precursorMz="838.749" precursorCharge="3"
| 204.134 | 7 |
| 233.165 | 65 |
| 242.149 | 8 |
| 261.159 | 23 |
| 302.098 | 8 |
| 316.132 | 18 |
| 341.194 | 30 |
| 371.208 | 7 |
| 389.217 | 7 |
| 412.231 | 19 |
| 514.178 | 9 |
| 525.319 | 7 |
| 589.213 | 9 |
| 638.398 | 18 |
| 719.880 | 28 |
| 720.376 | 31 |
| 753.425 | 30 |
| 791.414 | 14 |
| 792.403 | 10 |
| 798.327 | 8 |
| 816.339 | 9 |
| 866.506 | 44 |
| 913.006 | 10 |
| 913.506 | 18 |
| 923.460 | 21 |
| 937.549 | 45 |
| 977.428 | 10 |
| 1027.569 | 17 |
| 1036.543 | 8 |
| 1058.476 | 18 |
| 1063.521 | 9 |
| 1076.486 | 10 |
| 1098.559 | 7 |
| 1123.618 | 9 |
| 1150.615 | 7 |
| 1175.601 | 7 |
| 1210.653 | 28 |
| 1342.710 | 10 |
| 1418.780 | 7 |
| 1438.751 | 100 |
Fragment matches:
204.134  y2
341.194  y3
412.231  y4
525.319  y5
638.398  y6
753.425  y7
866.506  y8
937.549  y9
1123.618  y10
1210.653  y11
1438.751  y13
719.880  y13 2+
1063.521  y20 2+
261.159  b2
389.217  b3
977.428  b9
1076.486  b10
371.208  b3-H2O
1058.476  b10-H2O
233.165  a2
242.149  LQ internal
302.098  DAD internal
316.132  PMS internal
720.376  y13 2+ M+1
Best candidate: FLQGTEDADVPMSWALDLLAHGK (firm, 99%)
PTMs: none
Theoretical neutral mass: 2513.2261 Da
Explained intensity: 77%
Cleavages seen: 14 of 22
Protein match: Palmitoyl-protein thioesterase ABHD10, mitochondrial (Pden_0956, A1B0M3)
Neutral mass: 2513.225 Da
Order not shown by the fragments: F1-L2, G4-D9, P11-M12, G22-K23

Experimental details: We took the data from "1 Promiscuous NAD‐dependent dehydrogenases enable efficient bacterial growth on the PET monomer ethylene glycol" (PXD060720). Sample from Paracoccus denitrificans SD1. Sample details: material: cells. Peptides were produced with trypsin as the protease. These are HCD spectra acquired on Orbitrap Exploris 480.